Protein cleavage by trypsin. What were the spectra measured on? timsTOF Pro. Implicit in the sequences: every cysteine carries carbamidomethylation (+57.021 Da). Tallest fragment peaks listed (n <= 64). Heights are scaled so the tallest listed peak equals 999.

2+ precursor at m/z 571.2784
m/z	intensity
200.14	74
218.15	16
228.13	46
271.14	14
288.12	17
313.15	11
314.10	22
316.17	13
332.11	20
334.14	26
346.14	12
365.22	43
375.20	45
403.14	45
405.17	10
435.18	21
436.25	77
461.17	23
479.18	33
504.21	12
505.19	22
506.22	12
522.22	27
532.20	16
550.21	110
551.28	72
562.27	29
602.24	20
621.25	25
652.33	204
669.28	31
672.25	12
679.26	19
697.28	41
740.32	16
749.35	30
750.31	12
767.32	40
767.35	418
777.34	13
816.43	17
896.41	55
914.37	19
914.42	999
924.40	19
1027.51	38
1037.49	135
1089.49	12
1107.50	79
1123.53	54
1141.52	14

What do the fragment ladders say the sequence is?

The precursor at m/z 571.2784, charge 2+, has a neutral mass of 1140.542 Da.

Here is the y series, read from the C-terminus and starting from water plus a proton (19.018):
y2 218.15: +199.13 = a mass that would fit A + K
y3 365.22: +147.07 = F
y4 436.25: +71.03 = A
y5 551.28: +115.03 = D
y6 652.33: +101.05 = T
y7 767.35: +115.02 = D
y8 914.42: +147.07 = F
y9 1027.51: +113.09 = L/I
Beyond the last y ion, up to the whole peptide (MH+): 114.04 = N

The b series is read from the N-terminus and starts from a proton (1.007):
b2 228.13: +227.12 = a mass that would fit A + R, or L/I + N, or Q + V
b3 375.20: +147.07 = F
b? 777.34: +402.14 = a gap, not read here
b? 924.40: +147.06 = F
Last b ion to whole peptide (MH+, less water): 199.14 = a mass that would fit A + K

So far the sequence reads NLFDTDAF[199.13], with masses in place of the unread parts. L = Leu or Ile.

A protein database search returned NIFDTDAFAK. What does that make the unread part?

The gap of 199.13 is AK, calculated 199.132.
Its calculated mass is 1140.545 Da, and the precursor gives 1140.542.

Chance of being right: 99%
Ion assignments: y8+ (914.42), y7+ (767.35), y6+ (652.33), y4+ (436.25), a2+ (200.14), y5+ (551.28), y8-H2O+ (896.41), b2+ (228.13), b3+ (375.20), int(DTDA) (403.14), y3+ (365.22), y9+ (1027.51), int(FDTD) (479.18), y7-H2O+ (749.35), prec-H2O++ (562.27), int(DAF) (334.14), int(DTD-H2O) (314.10), int(TDAF) (435.18), int(DTD) (332.11), b8+ (924.40), y2+ (218.15), b7+ (777.34), int(DAFA) (405.17)